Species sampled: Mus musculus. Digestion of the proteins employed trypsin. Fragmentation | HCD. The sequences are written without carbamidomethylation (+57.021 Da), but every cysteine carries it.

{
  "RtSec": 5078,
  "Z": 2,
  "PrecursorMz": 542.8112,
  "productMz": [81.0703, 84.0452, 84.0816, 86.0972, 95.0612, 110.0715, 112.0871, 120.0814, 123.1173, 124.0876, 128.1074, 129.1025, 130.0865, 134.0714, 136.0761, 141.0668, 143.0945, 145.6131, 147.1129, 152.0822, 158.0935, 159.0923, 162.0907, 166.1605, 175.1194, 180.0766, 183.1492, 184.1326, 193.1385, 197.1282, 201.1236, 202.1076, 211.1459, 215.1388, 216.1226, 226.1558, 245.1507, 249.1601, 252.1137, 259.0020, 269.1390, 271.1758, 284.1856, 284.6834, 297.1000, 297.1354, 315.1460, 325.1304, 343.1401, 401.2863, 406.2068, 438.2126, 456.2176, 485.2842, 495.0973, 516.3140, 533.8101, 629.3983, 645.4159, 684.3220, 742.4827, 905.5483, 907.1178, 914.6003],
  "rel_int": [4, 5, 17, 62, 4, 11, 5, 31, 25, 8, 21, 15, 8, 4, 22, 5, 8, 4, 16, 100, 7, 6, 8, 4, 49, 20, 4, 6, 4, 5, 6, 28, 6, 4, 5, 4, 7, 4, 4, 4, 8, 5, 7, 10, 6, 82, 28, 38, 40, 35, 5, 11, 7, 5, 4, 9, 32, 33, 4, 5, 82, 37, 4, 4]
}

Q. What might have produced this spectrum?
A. [Acetyl]-HYILDLLR (85%) or other (15%)

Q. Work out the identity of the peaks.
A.
152.0822  a1
742.4827  y6
86.0972  immonium L/I
175.1194  y1
343.1401  b2
325.1304  b2-H2O
905.5483  y7
401.2863  y3
629.3983  y5
533.8101  precursor-H2O 2+
315.1460  a2
136.0761  immonium Y
180.0766  b1
110.0715  immonium H
438.2126  b3-H2O
516.3140  y4
158.0935  y1-NH3
271.1758  y2-NH3
112.0871  immonium R-NH3

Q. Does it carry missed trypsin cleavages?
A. No site was missed.

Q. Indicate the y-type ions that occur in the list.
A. y1, y3, y4, y5, y6 and y7.

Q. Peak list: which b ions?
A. b1 and b2.

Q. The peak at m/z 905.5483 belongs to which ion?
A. The signal at m/z 905.5483 is annotated y7: the last 7 residues (YILDLLR), charge 1+.